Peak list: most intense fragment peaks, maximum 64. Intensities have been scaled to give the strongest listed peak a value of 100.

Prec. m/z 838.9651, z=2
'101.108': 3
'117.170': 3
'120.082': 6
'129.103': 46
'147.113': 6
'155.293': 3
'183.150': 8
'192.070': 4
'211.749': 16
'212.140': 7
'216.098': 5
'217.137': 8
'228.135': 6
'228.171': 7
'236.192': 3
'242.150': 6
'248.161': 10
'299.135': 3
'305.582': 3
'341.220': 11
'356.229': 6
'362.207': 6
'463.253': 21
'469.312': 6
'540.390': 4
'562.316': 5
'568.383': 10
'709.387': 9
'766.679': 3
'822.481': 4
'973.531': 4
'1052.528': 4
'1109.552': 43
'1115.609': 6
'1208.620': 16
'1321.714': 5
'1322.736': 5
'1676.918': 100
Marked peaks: 147.113: y1 +K | 248.161: y2 +T | 362.207: y3 +N | 463.253: y4 +T | 562.316: y5 +V | 709.387: y6 +F | 822.481: y7 +L | 1052.528: y9 +DD | 1109.552: y10 +G | 1208.620: y11 +V | 1321.714: y12 +L | 228.171: b2 +KV | 356.229: b3 +Q | 469.312: b4 +L | 568.383: b5 +V | 1115.609: b10 | 129.103: y1-H2O | 101.108: a1 | 540.390: a5 | 1676.918: precursor | 216.098: int TN | 228.135: int VQ | 242.150: int QL | 341.220: int VQL | 120.082: immonium F
Possible peptides:
#1 KVQLVGDDLFVTNTK: firm
Chemical formula: C75H125N19O24
Explained intensity: 83%
Bonds covered: 12 of 14
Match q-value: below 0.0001
Protein: Enolase (eno, P37869)
Taxon: Bacillus subtilis
Stretches of unproven order: K1-V2

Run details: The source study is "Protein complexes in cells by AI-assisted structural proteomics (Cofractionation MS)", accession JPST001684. Derived from Bacillus subtilis subsp. subtilis str. 168. Sample conditions: strain: 168. Digest: trypsin. Note that the instrument was Q Exactive.